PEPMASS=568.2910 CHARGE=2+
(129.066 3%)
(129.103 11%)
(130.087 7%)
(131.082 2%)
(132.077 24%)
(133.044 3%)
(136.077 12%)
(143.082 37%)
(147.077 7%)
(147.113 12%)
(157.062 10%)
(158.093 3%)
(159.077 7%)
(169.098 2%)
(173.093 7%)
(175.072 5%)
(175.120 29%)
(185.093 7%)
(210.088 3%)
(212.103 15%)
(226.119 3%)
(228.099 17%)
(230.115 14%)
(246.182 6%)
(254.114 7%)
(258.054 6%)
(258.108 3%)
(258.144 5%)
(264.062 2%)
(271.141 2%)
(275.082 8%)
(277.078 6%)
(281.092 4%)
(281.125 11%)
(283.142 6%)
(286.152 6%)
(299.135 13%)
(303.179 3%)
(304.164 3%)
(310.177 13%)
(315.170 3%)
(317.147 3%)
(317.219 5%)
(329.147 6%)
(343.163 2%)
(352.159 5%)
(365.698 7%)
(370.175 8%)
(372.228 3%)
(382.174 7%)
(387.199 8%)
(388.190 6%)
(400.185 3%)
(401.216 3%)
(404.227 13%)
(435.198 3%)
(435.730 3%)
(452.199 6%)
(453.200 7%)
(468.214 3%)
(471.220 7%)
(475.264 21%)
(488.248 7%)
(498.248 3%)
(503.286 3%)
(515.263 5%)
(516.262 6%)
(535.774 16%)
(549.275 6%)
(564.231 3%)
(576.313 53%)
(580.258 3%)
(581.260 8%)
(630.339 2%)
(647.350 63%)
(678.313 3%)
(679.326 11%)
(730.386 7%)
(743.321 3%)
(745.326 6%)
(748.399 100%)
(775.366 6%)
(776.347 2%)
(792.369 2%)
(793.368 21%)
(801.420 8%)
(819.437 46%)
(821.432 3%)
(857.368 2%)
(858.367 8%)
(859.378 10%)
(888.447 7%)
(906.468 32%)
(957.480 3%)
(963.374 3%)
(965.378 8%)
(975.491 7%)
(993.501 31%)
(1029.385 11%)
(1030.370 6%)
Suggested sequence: AASSATATATQR
Confidence: 99%
Alternatives: nothing close
Modifications: none
Formula: C44H78N16O19
Calculated monoisotopic mass: 1134.5629 Da
Error: +4.0 ppm
Residues whose order the peaks leave open: none
Matched peaks: 131.082 is internal-AS-28, 143.082 is b2, 147.077 is internal-SS-28, 157.062 is internal-SS-18, 158.093 is y1-17, 159.077 is internal-AS, 173.093 is internal-AT, 175.072 is internal-SS, 175.120 is y1, 212.103 is b3-18, 230.115 is b3, 286.152 is y2-17, 299.135 is b4-18, 303.179 is y2, 315.170 is y6-18^2, 317.147 is b4, 365.698 is y7-18^2, 370.175 is b5-18, 387.199 is y3-17, 401.216 is y8-18^2, 404.227 is y3, 471.220 is b6-18, 475.264 is y4, 488.248 is y10-18^2, 576.313 is y5, 647.350 is y6, 730.386 is y7-18, 748.399 is y7, 801.420 is y8-18, 819.437 is y8, 906.468 is y9, 975.491 is y10-18, 993.501 is y10

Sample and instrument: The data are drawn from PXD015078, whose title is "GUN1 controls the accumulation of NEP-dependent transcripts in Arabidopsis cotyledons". Origin (species): Arabidopsis thaliana. Digestion: trypsin. What were the spectra measured on? Q Exactive.